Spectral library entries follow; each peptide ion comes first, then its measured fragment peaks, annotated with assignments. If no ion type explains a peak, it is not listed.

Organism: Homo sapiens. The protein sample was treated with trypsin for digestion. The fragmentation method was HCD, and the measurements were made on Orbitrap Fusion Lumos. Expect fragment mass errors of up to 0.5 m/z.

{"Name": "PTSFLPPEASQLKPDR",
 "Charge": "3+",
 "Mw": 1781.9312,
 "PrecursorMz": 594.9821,
 "m_z": [120.22, 171.12, 175.14, 181.11, 199.13, 268.16, 286.18, 387.20, 388.20, 405.22, 415.19, 422.40, 433.18, 434.18, 457.93, 515.31, 516.27, 518.29, 522.48, 546.29, 570.78, 619.32, 628.34, 629.31, 756.39, 851.40, 914.47, 915.48, 1043.50, 1044.48, 1140.60, 1237.55],
 "rel": [5, 33, 27, 13, 22, 21, 13, 33, 8, 15, 12, 5, 16, 5, 9, 13, 5, 14, 6, 10, 33, 100, 12, 6, 6, 6, 15, 11, 10, 7, 34, 32],
 "ion": ["Imm-F", "a2", "y1", "b2-H2O", "b2", "b3-H2O", "b3", "y3", "y3 isotope", "a4", "b4-H2O", "y7++", "b4", "b4 isotope", "y8++", "y4", "y4 isotope", "a5", "y9++", "b5", "y10++", "y11++", "y5", "y5 isotope", "y6", "b8-H2O", "y8", "y8 isotope", "y9", "y9 isotope", "y10", "y11"]}
Posterior probability: 99%